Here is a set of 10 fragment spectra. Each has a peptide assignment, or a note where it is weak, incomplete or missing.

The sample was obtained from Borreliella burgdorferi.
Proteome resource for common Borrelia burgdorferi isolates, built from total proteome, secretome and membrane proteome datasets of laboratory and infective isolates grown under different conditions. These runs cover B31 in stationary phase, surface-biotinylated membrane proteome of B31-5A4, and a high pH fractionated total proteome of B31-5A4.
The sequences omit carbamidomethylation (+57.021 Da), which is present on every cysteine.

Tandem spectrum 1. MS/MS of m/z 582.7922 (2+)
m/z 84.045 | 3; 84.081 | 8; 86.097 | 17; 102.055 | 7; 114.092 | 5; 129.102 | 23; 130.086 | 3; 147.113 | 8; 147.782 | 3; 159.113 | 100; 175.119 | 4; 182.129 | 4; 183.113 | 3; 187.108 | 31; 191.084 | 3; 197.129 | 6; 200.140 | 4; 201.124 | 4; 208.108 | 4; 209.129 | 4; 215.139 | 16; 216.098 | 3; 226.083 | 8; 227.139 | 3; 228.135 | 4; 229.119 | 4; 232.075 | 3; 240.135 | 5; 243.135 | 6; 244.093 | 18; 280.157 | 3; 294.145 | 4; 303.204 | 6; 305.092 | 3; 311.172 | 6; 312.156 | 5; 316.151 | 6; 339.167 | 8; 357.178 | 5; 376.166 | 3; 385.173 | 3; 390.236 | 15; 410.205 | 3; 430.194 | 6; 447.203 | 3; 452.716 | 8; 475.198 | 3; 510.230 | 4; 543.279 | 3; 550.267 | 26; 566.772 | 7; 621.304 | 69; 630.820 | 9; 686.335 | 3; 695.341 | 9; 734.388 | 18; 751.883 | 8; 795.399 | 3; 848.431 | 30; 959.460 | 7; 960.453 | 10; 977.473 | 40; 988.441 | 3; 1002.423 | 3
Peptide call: SVENIACSGVK with an M+1 precursor
ID confidence: 99%
Ions assigned:
m/z 84.045 | 3 imm. E-H2O; 84.081 | 8 imm. K-NH3; 86.097 | 17 imm. L/I; 102.055 | 7 imm. E; 114.092 | 5 ?; 129.102 | 23 y1-H2O; 130.086 | 3 y1-NH3; 147.113 | 8 y1; 147.782 | 3 ?; 159.113 | 100 a2; 175.119 | 4 ?; 182.129 | 4 ?; 183.113 | 3 ?; 187.108 | 31 b2; 191.084 | 3 ?; 197.129 | 6 ?; 200.140 | 4 internal NI-CO; 201.124 | 4 internal VE-CO; 208.108 | 4 ?; 209.129 | 4 ?; 215.139 | 16 ?; 216.098 | 3 internal EN-CO; 226.083 | 8 internal EN-H2O; 227.139 | 3 ?; 228.135 | 4 internal NI; 229.119 | 4 internal VE; 232.075 | 3 internal AC; 240.135 | 5 ?; 243.135 | 6 ?; 244.093 | 18 internal EN; 280.157 | 3 ?; 294.145 | 4 ?; 303.204 | 6 y3; 305.092 | 3 internal CSG; 311.172 | 6 ?; 312.156 | 5 ?; 316.151 | 6 b3; 339.167 | 8 internal ENI-H2O; 357.178 | 5 internal ENI; 376.166 | 3 ?; 385.173 | 3 ?; 390.236 | 15 y4; 410.205 | 3 ?; 430.194 | 6 b4; 447.203 | 3 ?; 452.716 | 8 ?; 475.198 | 3 ?; 510.230 | 4 ?; 543.279 | 3 b5; 550.267 | 26 y5; 566.772 | 7 ?; 621.304 | 69 y6; 630.820 | 9 ?; 686.335 | 3 ?; 695.341 | 9 ?; 734.388 | 18 y7; 751.883 | 8 ?; 795.399 | 3 ?; 848.431 | 30 y8; 959.460 | 7 y9-H2O; 960.453 | 10 y9-NH3; 977.473 | 40 y9; 988.441 | 3 ?; 1002.423 | 3 ?

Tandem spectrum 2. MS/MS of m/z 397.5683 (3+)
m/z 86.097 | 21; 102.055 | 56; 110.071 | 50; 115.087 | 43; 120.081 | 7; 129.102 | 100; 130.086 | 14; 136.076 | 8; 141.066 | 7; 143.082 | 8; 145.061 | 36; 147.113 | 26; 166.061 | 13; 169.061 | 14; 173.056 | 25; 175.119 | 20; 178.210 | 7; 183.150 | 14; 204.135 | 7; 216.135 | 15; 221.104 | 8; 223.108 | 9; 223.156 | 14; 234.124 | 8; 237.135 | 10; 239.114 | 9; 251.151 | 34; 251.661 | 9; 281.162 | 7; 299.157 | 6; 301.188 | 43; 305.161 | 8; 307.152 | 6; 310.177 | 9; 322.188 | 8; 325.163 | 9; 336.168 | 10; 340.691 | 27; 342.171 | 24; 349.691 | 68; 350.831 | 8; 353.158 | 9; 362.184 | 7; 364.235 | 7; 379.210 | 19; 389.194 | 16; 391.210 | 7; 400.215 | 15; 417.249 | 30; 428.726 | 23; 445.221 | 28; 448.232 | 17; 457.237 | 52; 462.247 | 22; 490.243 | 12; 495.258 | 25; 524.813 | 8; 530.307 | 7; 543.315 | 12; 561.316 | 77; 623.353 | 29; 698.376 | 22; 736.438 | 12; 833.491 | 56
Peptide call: [+42.0106]-VSKPIKGQYK with an M+1 precursor
ID confidence: 90%
Ions assigned:
m/z 86.097 | 21 imm. L/I; 102.055 | 56 ?; 110.071 | 50 ?; 115.087 | 43 ?; 120.081 | 7 ?; 129.102 | 100 y1-H2O; 130.086 | 14 y1-NH3; 136.076 | 8 imm. Y; 141.066 | 7 ?; 143.082 | 8 ?; 145.061 | 36 ?; 147.113 | 26 y1; 166.061 | 13 ?; 169.061 | 14 ?; 173.056 | 25 ?; 175.119 | 20 ?; 178.210 | 7 ?; 183.150 | 14 ?; 204.135 | 7 ?; 216.135 | 15 ?; 221.104 | 8 ?; 223.108 | 9 ?; 223.156 | 14 ?; 234.124 | 8 ?; 237.135 | 10 ?; 239.114 | 9 ?; 251.151 | 34 ?; 251.661 | 9 ?; 281.162 | 7 ?; 299.157 | 6 ?; 301.188 | 43 ?; 305.161 | 8 ?; 307.152 | 6 ?; 310.177 | 9 y2; 322.188 | 8 ?; 325.163 | 9 ?; 336.168 | 10 ?; 340.691 | 27 ?; 342.171 | 24 ?; 349.691 | 68 ?; 350.831 | 8 ?; 353.158 | 9 ?; 362.184 | 7 ?; 364.235 | 7 ?; 379.210 | 19 ?; 389.194 | 16 ?; 391.210 | 7 ?; 400.215 | 15 ?; 417.249 | 30 y7++; 428.726 | 23 ?; 445.221 | 28 ?; 448.232 | 17 ?; 457.237 | 52 ?; 462.247 | 22 ?; 490.243 | 12 ?; 495.258 | 25 y4; 524.813 | 8 y9++; 530.307 | 7 ?; 543.315 | 12 ?; 561.316 | 77 ?; 623.353 | 29 y5; 698.376 | 22 ?; 736.438 | 12 y6; 833.491 | 56 y7

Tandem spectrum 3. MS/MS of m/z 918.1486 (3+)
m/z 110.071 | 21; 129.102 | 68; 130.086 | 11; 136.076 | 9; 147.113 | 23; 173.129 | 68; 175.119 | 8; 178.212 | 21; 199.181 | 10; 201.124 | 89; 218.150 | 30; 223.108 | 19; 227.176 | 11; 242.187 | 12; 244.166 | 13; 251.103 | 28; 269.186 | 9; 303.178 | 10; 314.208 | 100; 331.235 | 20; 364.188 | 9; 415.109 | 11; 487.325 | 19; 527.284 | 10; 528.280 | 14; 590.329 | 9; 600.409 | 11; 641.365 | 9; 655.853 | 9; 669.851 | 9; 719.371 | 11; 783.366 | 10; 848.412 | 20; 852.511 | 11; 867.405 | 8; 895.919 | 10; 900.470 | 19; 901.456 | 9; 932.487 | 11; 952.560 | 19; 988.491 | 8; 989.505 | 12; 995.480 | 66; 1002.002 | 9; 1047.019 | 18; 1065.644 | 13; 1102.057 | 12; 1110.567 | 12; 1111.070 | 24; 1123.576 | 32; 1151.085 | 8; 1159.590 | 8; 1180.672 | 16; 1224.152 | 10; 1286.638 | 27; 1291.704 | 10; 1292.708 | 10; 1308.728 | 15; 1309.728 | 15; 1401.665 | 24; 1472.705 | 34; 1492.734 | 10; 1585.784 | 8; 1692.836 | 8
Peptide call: unknown

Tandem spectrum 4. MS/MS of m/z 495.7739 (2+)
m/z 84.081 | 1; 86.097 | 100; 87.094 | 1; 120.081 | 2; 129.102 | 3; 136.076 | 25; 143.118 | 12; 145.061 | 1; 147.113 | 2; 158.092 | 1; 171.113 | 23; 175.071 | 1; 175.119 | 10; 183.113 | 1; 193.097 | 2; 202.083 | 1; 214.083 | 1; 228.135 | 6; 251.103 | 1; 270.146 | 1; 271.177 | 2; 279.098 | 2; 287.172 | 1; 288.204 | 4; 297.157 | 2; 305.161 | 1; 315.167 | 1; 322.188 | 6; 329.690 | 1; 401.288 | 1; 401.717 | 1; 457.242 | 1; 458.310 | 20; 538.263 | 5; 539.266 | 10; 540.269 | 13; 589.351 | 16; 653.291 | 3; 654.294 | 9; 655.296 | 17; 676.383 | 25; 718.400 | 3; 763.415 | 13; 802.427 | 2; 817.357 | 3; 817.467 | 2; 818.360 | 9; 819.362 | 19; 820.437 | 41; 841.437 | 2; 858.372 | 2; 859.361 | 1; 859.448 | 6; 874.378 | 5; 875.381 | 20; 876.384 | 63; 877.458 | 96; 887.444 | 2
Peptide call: [+42.0106]-KGLGM[+15.9949]IGEK
ID confidence: 90%
Ions assigned:
m/z 84.081 | 1 imm. K-NH3; 86.097 | 100 imm. L/I; 87.094 | 1 ?; 120.081 | 2 ?; 129.102 | 3 y1-H2O; 136.076 | 25 ?; 143.118 | 12 a1; 145.061 | 1 ?; 147.113 | 2 y1; 158.092 | 1 ?; 171.113 | 23 b1; 175.071 | 1 ?; 175.119 | 10 ?; 183.113 | 1 ?; 193.097 | 2 ?; 202.083 | 1 ?; 214.083 | 1 ?; 228.135 | 6 b2; 251.103 | 1 ?; 270.146 | 1 ?; 271.177 | 2 ?; 279.098 | 2 ?; 287.172 | 1 ?; 288.204 | 4 ?; 297.157 | 2 y5++; 305.161 | 1 ?; 315.167 | 1 y3-H2O; 322.188 | 6 ?; 329.690 | 1 b6++; 401.288 | 1 ?; 401.717 | 1 y8-H2O++; 457.242 | 1 ?; 458.310 | 20 ?; 538.263 | 5 ?; 539.266 | 10 ?; 540.269 | 13 ?; 589.351 | 16 ?; 653.291 | 3 ?; 654.294 | 9 ?; 655.296 | 17 ?; 676.383 | 25 ?; 718.400 | 3 ?; 763.415 | 13 y7; 802.427 | 2 y8-H2O; 817.357 | 3 ?; 817.467 | 2 ?; 818.360 | 9 ?; 819.362 | 19 ?; 820.437 | 41 y8; 841.437 | 2 ?; 858.372 | 2 ?; 859.361 | 1 ?; 859.448 | 6 ?; 874.378 | 5 ?; 875.381 | 20 ?; 876.384 | 63 ?; 877.458 | 96 ?; 887.444 | 2 ?

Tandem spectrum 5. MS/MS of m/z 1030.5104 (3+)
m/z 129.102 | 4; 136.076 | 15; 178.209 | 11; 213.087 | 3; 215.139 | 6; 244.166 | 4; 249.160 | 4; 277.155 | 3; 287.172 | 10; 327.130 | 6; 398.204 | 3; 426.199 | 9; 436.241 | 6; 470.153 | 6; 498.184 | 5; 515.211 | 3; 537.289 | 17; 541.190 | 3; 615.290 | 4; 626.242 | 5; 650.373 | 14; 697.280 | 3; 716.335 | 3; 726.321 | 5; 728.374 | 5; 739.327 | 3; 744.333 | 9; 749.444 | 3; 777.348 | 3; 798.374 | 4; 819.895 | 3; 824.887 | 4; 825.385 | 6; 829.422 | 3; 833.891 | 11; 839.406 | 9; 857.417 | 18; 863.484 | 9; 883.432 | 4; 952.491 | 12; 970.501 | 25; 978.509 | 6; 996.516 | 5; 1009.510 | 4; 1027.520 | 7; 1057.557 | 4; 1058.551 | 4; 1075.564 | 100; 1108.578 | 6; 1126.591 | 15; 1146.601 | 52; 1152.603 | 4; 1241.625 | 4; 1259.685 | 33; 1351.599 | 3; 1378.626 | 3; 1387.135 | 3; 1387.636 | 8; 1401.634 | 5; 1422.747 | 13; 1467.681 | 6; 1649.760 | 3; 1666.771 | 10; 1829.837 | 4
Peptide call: [-18.0106]-ELGSGHYIIGVDEDQAYLAPDNVITSTTK with an M+1 precursor
ID confidence: 99%
Ions assigned:
m/z 129.102 | 4 y1-H2O; 136.076 | 15 imm. Y; 178.209 | 11 ?; 213.087 | 3 internal PD; 215.139 | 6 internal IT; 244.166 | 4 ?; 249.160 | 4 internal YI-CO; 277.155 | 3 internal YI; 287.172 | 10 ?; 327.130 | 6 internal PDN; 398.204 | 3 a5; 426.199 | 9 b5; 436.241 | 6 y4; 470.153 | 6 ?; 498.184 | 5 ?; 515.211 | 3 ?; 537.289 | 17 y5; 541.190 | 3 ?; 615.290 | 4 ?; 626.242 | 5 ?; 650.373 | 14 y6; 697.280 | 3 ?; 716.335 | 3 ?; 726.321 | 5 b7; 728.374 | 5 ?; 739.327 | 3 ?; 744.333 | 9 ?; 749.444 | 3 y7; 777.348 | 3 ?; 798.374 | 4 b15++; 819.895 | 3 ?; 824.887 | 4 b16-H2O++; 825.385 | 6 b16-H2O++ iso1; 829.422 | 3 ?; 833.891 | 11 b16++; 839.406 | 9 b8; 857.417 | 18 ?; 863.484 | 9 y8; 883.432 | 4 ?; 952.491 | 12 b9; 970.501 | 25 ?; 978.509 | 6 y9; 996.516 | 5 ?; 1009.510 | 4 b10; 1027.520 | 7 ?; 1057.557 | 4 y10-H2O; 1058.551 | 4 y10-H2O iso1; 1075.564 | 100 y10; 1108.578 | 6 b11; 1126.591 | 15 ?; 1146.601 | 52 y11; 1152.603 | 4 ?; 1241.625 | 4 ?; 1259.685 | 33 y12; 1351.599 | 3 ?; 1378.626 | 3 ?; 1387.135 | 3 ?; 1387.636 | 8 ?; 1401.634 | 5 ?; 1422.747 | 13 y13; 1467.681 | 6 b14; 1649.760 | 3 b16-NH3; 1666.771 | 10 b16; 1829.837 | 4 b17

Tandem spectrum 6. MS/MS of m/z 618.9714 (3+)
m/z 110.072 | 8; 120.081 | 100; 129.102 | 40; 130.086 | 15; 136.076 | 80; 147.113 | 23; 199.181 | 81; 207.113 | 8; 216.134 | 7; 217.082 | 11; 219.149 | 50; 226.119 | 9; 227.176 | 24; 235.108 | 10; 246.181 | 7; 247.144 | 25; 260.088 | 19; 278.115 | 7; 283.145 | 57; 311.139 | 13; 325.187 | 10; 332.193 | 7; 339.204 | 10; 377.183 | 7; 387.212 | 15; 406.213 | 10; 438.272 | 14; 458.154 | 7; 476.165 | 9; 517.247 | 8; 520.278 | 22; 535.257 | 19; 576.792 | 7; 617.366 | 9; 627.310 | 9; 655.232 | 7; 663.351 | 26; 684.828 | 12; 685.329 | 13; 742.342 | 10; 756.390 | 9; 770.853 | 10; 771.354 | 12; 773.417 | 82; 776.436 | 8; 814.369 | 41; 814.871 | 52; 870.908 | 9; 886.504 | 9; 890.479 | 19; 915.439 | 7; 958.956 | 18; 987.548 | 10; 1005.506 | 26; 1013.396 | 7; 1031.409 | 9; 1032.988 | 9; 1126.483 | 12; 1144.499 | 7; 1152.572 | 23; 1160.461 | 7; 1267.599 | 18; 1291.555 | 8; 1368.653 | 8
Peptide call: ILSGDTDFDNIKECVK with an M+1 precursor
ID confidence: 99%
Ions assigned:
m/z 110.072 | 8 ?; 120.081 | 100 imm. F; 129.102 | 40 y1-H2O; 130.086 | 15 y1-NH3; 136.076 | 80 ?; 147.113 | 23 y1; 199.181 | 81 a2; 207.113 | 8 ?; 216.134 | 7 ?; 217.082 | 11 internal DT; 219.149 | 50 ?; 226.119 | 9 ?; 227.176 | 24 b2; 235.108 | 10 ?; 246.181 | 7 y2; 247.144 | 25 ?; 260.088 | 19 internal SGD; 278.115 | 7 ?; 283.145 | 57 ?; 311.139 | 13 ?; 325.187 | 10 ?; 332.193 | 7 ?; 339.204 | 10 ?; 377.183 | 7 ?; 387.212 | 15 ?; 406.213 | 10 y3; 438.272 | 14 ?; 458.154 | 7 ?; 476.165 | 9 ?; 517.247 | 8 y4-H2O; 520.278 | 22 ?; 535.257 | 19 y4; 576.792 | 7 y9++; 617.366 | 9 ?; 627.310 | 9 ?; 655.232 | 7 ?; 663.351 | 26 y5; 684.828 | 12 y11++; 685.329 | 13 y11++ iso1; 742.342 | 10 y12++; 756.390 | 9 ?; 770.853 | 10 y13++; 771.354 | 12 y13++ iso1; 773.417 | 82 ?; 776.436 | 8 y6; 814.369 | 41 y14++; 814.871 | 52 y14++ iso1; 870.908 | 9 y15++; 886.504 | 9 ?; 890.479 | 19 y7; 915.439 | 7 ?; 958.956 | 18 ?; 987.548 | 10 ?; 1005.506 | 26 y8; 1013.396 | 7 ?; 1031.409 | 9 ?; 1032.988 | 9 ?; 1126.483 | 12 ?; 1144.499 | 7 ?; 1152.572 | 23 y9; 1160.461 | 7 ?; 1267.599 | 18 y10; 1291.555 | 8 ?; 1368.653 | 8 y11

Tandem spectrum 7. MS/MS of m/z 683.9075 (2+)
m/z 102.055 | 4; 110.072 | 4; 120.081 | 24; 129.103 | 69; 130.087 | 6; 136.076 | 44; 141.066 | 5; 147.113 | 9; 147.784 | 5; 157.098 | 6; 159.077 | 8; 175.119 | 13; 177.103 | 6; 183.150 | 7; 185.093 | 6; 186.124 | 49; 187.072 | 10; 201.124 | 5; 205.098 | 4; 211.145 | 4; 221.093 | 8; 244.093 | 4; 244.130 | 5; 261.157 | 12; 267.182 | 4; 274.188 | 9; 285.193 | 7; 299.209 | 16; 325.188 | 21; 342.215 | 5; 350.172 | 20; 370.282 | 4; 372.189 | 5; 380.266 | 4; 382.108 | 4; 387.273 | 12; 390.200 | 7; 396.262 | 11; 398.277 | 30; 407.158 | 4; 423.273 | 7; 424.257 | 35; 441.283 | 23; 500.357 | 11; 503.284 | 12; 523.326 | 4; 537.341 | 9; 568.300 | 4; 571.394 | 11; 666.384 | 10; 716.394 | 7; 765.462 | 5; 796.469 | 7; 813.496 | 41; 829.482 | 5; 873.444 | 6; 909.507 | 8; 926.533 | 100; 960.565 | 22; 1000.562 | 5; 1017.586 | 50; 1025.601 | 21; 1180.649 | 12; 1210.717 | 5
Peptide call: [+42.0106]-IGKVPINVIENK with an M+1 precursor
ID confidence: 99%
Ions assigned:
m/z 102.055 | 4 imm. E; 110.072 | 4 ?; 120.081 | 24 ?; 129.103 | 69 y1-H2O; 130.087 | 6 y1-NH3; 136.076 | 44 ?; 141.066 | 5 ?; 147.113 | 9 y1; 147.784 | 5 ?; 157.098 | 6 ?; 159.077 | 8 ?; 175.119 | 13 ?; 177.103 | 6 ?; 183.150 | 7 ?; 185.093 | 6 ?; 186.124 | 49 ?; 187.072 | 10 ?; 201.124 | 5 ?; 205.098 | 4 ?; 211.145 | 4 ?; 221.093 | 8 ?; 244.093 | 4 ?; 244.130 | 5 y2-NH3; 261.157 | 12 y2; 267.182 | 4 ?; 274.188 | 9 ?; 285.193 | 7 internal GKV; 299.209 | 16 ?; 325.188 | 21 internal PIN; 342.215 | 5 ?; 350.172 | 20 ?; 370.282 | 4 ?; 372.189 | 5 y3-H2O; 380.266 | 4 ?; 382.108 | 4 ?; 387.273 | 12 ?; 390.200 | 7 y3; 396.262 | 11 ?; 398.277 | 30 ?; 407.158 | 4 ?; 423.273 | 7 ?; 424.257 | 35 internal VPIN; 441.283 | 23 ?; 500.357 | 11 ?; 503.284 | 12 y4; 523.326 | 4 ?; 537.341 | 9 b5; 568.300 | 4 ?; 571.394 | 11 ?; 666.384 | 10 internal PINVIE; 716.394 | 7 y6; 765.462 | 5 ?; 796.469 | 7 ?; 813.496 | 41 ?; 829.482 | 5 y7; 873.444 | 6 ?; 909.507 | 8 y8-NH3; 926.533 | 100 y8; 960.565 | 22 ?; 1000.562 | 5 ?; 1017.586 | 50 ?; 1025.601 | 21 y9; 1180.649 | 12 ?; 1210.717 | 5 y11

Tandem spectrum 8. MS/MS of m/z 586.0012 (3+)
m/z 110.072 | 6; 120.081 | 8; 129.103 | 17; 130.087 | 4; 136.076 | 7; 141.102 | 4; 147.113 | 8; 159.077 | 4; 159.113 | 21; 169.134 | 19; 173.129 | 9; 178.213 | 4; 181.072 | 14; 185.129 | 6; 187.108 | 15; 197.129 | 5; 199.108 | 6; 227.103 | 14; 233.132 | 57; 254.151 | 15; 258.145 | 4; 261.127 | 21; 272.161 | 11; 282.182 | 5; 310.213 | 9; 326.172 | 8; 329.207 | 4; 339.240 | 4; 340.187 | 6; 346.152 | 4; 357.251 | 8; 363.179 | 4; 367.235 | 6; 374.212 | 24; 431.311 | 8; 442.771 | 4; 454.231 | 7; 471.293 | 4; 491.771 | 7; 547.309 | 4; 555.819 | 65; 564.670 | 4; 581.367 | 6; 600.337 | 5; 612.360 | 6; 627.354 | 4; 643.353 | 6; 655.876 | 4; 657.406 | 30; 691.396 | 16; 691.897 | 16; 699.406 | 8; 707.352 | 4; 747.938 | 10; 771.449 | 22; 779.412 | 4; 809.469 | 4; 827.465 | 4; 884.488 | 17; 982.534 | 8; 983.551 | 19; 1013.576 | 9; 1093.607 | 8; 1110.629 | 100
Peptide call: M[+15.9949]LIASIPEINPEKRK with an M+1 precursor
ID confidence: 99%
Ions assigned:
m/z 110.072 | 6 ?; 120.081 | 8 ?; 129.103 | 17 y1-H2O; 130.087 | 4 y1-NH3; 136.076 | 7 ?; 141.102 | 4 ?; 147.113 | 8 y1; 159.077 | 4 internal AS; 159.113 | 21 ?; 169.134 | 19 ?; 173.129 | 9 ?; 178.213 | 4 ?; 181.072 | 14 ?; 185.129 | 6 internal IA; 187.108 | 15 ?; 197.129 | 5 b2-CH4SO; 199.108 | 6 internal PE-CO; 227.103 | 14 internal PE; 233.132 | 57 a2; 254.151 | 15 internal IAS-H2O; 258.145 | 4 internal EK; 261.127 | 21 b2; 272.161 | 11 internal IAS; 282.182 | 5 ?; 310.213 | 9 b3-CH4SO; 326.172 | 8 ?; 329.207 | 4 y5++; 339.240 | 4 ?; 340.187 | 6 internal IPE; 346.152 | 4 ?; 357.251 | 8 ?; 363.179 | 4 ?; 367.235 | 6 ?; 374.212 | 24 b3; 431.311 | 8 y3; 442.771 | 4 y7++; 454.231 | 7 internal PEIN; 471.293 | 4 ?; 491.771 | 7 ?; 547.309 | 4 y9-NH3++; 555.819 | 65 y9++; 564.670 | 4 ?; 581.367 | 6 b6-CH4SO; 600.337 | 5 ?; 612.360 | 6 y10++; 627.354 | 4 b6-H2O; 643.353 | 6 ?; 655.876 | 4 y11++; 657.406 | 30 y5; 691.396 | 16 y12++; 691.897 | 16 y12++ iso1; 699.406 | 8 ?; 707.352 | 4 ?; 747.938 | 10 y13++; 771.449 | 22 y6; 779.412 | 4 ?; 809.469 | 4 ?; 827.465 | 4 ?; 884.488 | 17 ?; 982.534 | 8 ?; 983.551 | 19 ?; 1013.576 | 9 y8; 1093.607 | 8 y9-NH3; 1110.629 | 100 y9

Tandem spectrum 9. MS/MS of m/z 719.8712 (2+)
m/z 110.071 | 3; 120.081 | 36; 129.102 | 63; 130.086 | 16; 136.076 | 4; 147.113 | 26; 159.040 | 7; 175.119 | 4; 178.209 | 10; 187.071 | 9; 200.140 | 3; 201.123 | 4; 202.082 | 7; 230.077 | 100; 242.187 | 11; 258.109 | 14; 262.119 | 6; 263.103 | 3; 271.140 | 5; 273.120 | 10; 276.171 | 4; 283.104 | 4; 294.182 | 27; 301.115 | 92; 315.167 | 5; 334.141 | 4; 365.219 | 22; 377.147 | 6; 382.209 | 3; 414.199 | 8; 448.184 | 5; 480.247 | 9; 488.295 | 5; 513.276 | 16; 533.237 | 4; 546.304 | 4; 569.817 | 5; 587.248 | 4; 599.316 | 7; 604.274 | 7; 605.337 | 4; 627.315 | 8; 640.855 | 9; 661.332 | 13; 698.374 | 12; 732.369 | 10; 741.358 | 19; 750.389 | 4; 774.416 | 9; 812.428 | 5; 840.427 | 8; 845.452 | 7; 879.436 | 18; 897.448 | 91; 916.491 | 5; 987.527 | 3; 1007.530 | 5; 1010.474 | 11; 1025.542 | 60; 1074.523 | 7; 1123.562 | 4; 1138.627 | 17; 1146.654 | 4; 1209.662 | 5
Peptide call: [+42.0106]-DAALKGVNFDAFK with an M+1 precursor
ID confidence: 99%
Ions assigned:
m/z 110.071 | 3 ?; 120.081 | 36 imm. F; 129.102 | 63 y1-H2O; 130.086 | 16 y1-NH3; 136.076 | 4 ?; 147.113 | 26 y1; 159.040 | 7 ?; 175.119 | 4 ?; 178.209 | 10 ?; 187.071 | 9 internal DA; 200.140 | 3 ?; 201.123 | 4 ?; 202.082 | 7 ?; 230.077 | 100 ?; 242.187 | 11 internal LK; 258.109 | 14 ?; 262.119 | 6 internal NF; 263.103 | 3 internal FD; 271.140 | 5 internal GVN; 273.120 | 10 ?; 276.171 | 4 y2-H2O; 283.104 | 4 ?; 294.182 | 27 y2; 301.115 | 92 ?; 315.167 | 5 ?; 334.141 | 4 internal FDA; 365.219 | 22 y3; 377.147 | 6 internal NFD; 382.209 | 3 ?; 414.199 | 8 ?; 448.184 | 5 internal NFDA; 480.247 | 9 y4; 488.295 | 5 ?; 513.276 | 16 y9++; 533.237 | 4 ?; 546.304 | 4 ?; 569.817 | 5 y10++; 587.248 | 4 ?; 599.316 | 7 ?; 604.274 | 7 ?; 605.337 | 4 y11++; 627.315 | 8 y5; 640.855 | 9 y12++; 661.332 | 13 ?; 698.374 | 12 ?; 732.369 | 10 ?; 741.358 | 19 y6; 750.389 | 4 ?; 774.416 | 9 ?; 812.428 | 5 ?; 840.427 | 8 y7; 845.452 | 7 ?; 879.436 | 18 y8-H2O; 897.448 | 91 y8; 916.491 | 5 ?; 987.527 | 3 ?; 1007.530 | 5 y9-H2O; 1010.474 | 11 ?; 1025.542 | 60 y9; 1074.523 | 7 ?; 1123.562 | 4 ?; 1138.627 | 17 y10; 1146.654 | 4 ?; 1209.662 | 5 y11

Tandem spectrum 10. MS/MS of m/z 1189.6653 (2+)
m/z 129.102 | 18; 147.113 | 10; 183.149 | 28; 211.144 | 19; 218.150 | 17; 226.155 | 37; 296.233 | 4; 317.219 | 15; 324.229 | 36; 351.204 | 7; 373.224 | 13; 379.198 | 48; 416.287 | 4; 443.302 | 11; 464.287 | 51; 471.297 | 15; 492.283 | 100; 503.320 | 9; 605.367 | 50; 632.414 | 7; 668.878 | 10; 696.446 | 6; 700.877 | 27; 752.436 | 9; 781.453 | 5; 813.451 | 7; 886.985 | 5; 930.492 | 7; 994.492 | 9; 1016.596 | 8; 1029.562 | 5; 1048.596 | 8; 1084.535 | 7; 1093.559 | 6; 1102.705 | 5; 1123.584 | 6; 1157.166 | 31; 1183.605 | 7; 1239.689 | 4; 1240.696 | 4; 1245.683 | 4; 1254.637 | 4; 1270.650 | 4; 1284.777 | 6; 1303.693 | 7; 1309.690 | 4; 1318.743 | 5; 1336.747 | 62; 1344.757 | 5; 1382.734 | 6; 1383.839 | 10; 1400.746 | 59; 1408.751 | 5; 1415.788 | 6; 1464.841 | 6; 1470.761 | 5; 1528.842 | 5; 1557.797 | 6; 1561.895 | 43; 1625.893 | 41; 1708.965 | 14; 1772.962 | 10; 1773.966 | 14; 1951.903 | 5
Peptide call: [-17.0265]-QAVPLLFPKPPIVGTGM[+15.9949]ESVVAK with an M+1 precursor
ID confidence: 99%
Ions assigned:
m/z 129.102 | 18 y1-H2O; 147.113 | 10 y1; 183.149 | 28 internal PL-CO; 211.144 | 19 internal PL; 218.150 | 17 y2; 226.155 | 37 internal PK; 296.233 | 4 ?; 317.219 | 15 y3; 324.229 | 36 internal PLL; 351.204 | 7 a4; 373.224 | 13 internal FPK; 379.198 | 48 b4; 416.287 | 4 y4; 443.302 | 11 ?; 464.287 | 51 a5; 471.297 | 15 internal PLLF; 492.283 | 100 b5; 503.320 | 9 y5; 605.367 | 50 b6; 632.414 | 7 internal PKPPIV; 668.878 | 10 y14-CH4SO++; 696.446 | 6 internal PLLFPK; 700.877 | 27 y14++; 752.436 | 9 b7; 781.453 | 5 y16-CH4SO++; 813.451 | 7 y16++; 886.985 | 5 y17++; 930.492 | 7 y10-CH4SO; 994.492 | 9 y10; 1016.596 | 8 y20-CH4SO++; 1029.562 | 5 y11-CH4SO; 1048.596 | 8 y20++; 1084.535 | 7 ?; 1093.559 | 6 y11; 1102.705 | 5 ?; 1123.584 | 6 ?; 1157.166 | 31 parent-CH4SO++; 1183.605 | 7 ?; 1239.689 | 4 y13-CH4SO; 1240.696 | 4 y13-CH4SO iso1; 1245.683 | 4 ?; 1254.637 | 4 ?; 1270.650 | 4 ?; 1284.777 | 6 b12; 1303.693 | 7 y13; 1309.690 | 4 ?; 1318.743 | 5 ?; 1336.747 | 62 y14-CH4SO; 1344.757 | 5 ?; 1382.734 | 6 y14-H2O; 1383.839 | 10 b13; 1400.746 | 59 y14; 1408.751 | 5 ?; 1415.788 | 6 ?; 1464.841 | 6 y15-CH4SO; 1470.761 | 5 ?; 1528.842 | 5 y15; 1557.797 | 6 ?; 1561.895 | 43 y16-CH4SO; 1625.893 | 41 y16; 1708.965 | 14 y17-CH4SO; 1772.962 | 10 y17; 1773.966 | 14 y17 iso1; 1951.903 | 5 ?